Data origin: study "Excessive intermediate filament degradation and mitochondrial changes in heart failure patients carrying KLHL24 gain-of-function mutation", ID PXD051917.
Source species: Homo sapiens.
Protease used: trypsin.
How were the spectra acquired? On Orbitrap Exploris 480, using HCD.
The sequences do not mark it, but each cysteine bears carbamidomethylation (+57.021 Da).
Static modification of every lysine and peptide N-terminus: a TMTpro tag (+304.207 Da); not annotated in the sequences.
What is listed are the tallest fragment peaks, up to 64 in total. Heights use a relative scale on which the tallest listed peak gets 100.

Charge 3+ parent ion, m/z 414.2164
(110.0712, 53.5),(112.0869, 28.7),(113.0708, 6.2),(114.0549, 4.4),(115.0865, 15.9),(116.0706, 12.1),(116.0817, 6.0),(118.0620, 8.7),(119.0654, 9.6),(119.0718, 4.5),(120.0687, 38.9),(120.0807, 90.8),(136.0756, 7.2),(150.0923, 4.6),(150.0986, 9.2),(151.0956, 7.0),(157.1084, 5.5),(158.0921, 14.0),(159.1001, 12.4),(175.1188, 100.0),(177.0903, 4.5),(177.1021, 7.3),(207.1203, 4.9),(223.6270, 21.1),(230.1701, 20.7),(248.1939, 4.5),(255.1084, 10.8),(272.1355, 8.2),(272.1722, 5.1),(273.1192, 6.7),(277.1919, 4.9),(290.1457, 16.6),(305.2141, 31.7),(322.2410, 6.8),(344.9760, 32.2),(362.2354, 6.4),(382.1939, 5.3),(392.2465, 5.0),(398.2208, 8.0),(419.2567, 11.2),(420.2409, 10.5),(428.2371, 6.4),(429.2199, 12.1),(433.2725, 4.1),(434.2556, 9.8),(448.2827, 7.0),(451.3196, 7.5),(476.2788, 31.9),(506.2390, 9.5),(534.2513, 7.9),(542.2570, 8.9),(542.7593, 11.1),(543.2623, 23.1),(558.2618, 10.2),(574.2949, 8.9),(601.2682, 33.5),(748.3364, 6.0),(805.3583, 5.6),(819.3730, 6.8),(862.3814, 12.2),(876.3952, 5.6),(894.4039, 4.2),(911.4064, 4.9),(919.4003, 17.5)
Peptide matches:
* GGGFGDRDR, probability 99%
Modified residues: only the fixed ones | Theoretical neutral mass: 1239.6281 Da | Mass error: -0.6 ppm | Intensity explained: 52% | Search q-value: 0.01 | Protein match: Probable ATP-dependent RNA helicase DDX17 (DDX17, Q92841) | Location: 82-90
Fragment matches:
y1+: 175.1188
y2+: 290.1457
y3++: 223.6270
b1+: 362.2354
b2+: 419.2567
b3+: 476.2788
y1-H2O+: 157.1084
y1-NH3+: 158.0921
y2-H2O+: 272.1355
y2-NH3+: 273.1192
y3-H2O+: 428.2371
y3-NH3+: 429.2199
y4-H2O+: 543.2623
y5-NH3+: 601.2682
y6-NH3+: 748.3364
y7-NH3+: 805.3583
y8-NH3+: 862.3814
a3+: 448.2827
imm R-NH3: 112.0869
imm F: 120.0807
intact tag: 305.2141